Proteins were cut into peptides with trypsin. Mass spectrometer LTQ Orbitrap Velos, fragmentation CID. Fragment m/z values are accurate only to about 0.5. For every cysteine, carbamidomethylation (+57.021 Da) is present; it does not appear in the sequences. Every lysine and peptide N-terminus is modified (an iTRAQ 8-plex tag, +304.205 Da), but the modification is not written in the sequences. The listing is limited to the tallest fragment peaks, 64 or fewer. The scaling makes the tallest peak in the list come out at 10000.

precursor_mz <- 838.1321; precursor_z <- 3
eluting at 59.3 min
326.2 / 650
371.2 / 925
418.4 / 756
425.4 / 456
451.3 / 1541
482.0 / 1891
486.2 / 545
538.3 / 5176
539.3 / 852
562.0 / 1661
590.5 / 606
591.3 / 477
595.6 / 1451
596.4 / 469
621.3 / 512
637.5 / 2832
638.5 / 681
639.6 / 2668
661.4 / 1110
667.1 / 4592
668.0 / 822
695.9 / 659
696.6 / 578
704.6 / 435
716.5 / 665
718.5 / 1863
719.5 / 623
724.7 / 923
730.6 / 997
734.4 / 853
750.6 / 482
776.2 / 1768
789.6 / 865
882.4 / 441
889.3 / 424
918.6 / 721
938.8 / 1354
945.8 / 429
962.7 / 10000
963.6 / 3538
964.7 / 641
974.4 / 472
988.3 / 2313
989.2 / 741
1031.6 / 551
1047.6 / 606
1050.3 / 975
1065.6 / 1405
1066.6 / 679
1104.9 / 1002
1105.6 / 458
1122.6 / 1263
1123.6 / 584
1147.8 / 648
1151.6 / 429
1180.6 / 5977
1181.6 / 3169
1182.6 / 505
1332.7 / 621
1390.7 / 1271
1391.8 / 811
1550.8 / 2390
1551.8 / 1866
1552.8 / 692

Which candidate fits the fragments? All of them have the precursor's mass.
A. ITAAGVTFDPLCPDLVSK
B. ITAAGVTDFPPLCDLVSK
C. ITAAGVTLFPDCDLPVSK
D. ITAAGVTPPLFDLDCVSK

A (ITAAGVTFDPLCPDLVSK). b and y ions with a match: 21 for A, 13 for B, 18 for C and 9 for D.

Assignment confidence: 0.99
Assigned peaks: 418.4 [b1+]; 451.3 [y1+]; 482.0 [y6++]; 538.3 [y2+]; 539.3 [y2+ isotope]; 562.0 [y7++]; 590.5 [b3+]; 637.5 [y3+]; 638.5 [y3+ isotope]; 639.6 [b10++]; 661.4 [b4+]; 667.1 [y9++]; 695.9 [b11++]; 718.5 [b5+]; 719.5 [b5+ isotope]; 724.7 [y10++]; 750.6 [y4+]; 776.2 [b12++]; 918.6 [b7+]; 938.8 [b15++]; 962.7 [y6+]; 963.6 [y6+ isotope]; 988.3 [b16++]; 1031.6 [b17++]; 1047.6 [b8-H2O+]; 1065.6 [b8+]; 1066.6 [b8+ isotope]; 1105.6 [y7-NH3+]; 1122.6 [y7+]; 1123.6 [y7+ isotope]; 1180.6 [b9+]; 1181.6 [b9+ isotope]; 1332.7 [y9+]; 1390.7 [b11+]; 1391.8 [b11+ isotope]; 1550.8 [b12+]; 1551.8 [b12+ isotope]